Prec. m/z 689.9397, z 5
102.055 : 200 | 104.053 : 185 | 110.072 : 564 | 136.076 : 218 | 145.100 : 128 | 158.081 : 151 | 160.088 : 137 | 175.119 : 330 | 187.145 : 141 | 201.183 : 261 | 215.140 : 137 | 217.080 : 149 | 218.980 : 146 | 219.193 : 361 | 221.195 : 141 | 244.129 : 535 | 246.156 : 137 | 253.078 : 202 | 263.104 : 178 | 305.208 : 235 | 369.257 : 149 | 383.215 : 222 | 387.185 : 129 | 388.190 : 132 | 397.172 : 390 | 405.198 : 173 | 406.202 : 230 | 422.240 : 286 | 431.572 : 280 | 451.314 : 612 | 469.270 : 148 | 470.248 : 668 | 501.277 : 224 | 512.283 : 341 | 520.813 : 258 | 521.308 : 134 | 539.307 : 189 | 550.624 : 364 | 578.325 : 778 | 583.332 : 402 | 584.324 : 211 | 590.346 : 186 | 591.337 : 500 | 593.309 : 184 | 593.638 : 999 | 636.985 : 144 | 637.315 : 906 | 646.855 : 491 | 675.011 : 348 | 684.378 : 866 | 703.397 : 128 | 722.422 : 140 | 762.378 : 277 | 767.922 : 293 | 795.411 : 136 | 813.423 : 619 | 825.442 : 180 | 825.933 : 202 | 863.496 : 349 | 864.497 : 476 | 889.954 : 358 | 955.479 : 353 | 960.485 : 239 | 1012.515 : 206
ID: [iTRAQ8plex]-K[iTRAQ8plex]STDDHLEN[Deamidated]EMIFDSNFETLSHAR (98%)
Mods: an iTRAQ 8-plex tag on the N-terminus, an iTRAQ 8-plex tag on K1 and deamidation on N9 | Chemical formula: C134[13C]14H229N39[15N]2O51S | Theoretical neutral mass: 3444.6717 Da | Share of listed intensity explained: 61% | Bond coverage: 19 of 23 | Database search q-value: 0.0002 | Protein match: Beta-1,3-glucan binding protein (C7M84_011250, A0A423T1V1) | Position in protein: 1339-1362 | Precursor neutral mass: 3444.662 Da | Order taken from the database: S2-D4, F13-D14, S15-N16
Ions assigned:
y1: 175.119
y2: 246.156
y3: 383.215
y4: 470.248
y5: 583.332
y6: 684.378
y7: 813.423
y8: 960.485
b1(2+): 369.257
b4(2+): 520.813
b5(2+): 578.325
b6(2+): 646.855
b6(3+): 431.572
b7(2+): 703.397
b7(3+): 469.270
b8(2+): 767.922
b8(3+): 512.283
b9(2+): 825.442
b9(3+): 550.624
b10(2+): 889.954
b10(3+): 593.638
b11(2+): 955.479
b11(3+): 637.315
b12(3+): 675.011
b14(3+): 762.378
y7-H2O: 795.411
internal TL-CO: 187.145
internal TL: 215.140
internal TD: 217.080
internal FD: 263.104
imm E: 102.055
imm M: 104.053
imm H: 110.072

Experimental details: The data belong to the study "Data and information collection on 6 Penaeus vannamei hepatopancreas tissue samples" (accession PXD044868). In terms of species, the sample is from Penaeus vannamei. Sample details: material: hepatopancreas; treatment: white spot syndrome virus infection; time: 12 h post infection. The protease here was trypsin. Instrument | Q Exactive HF.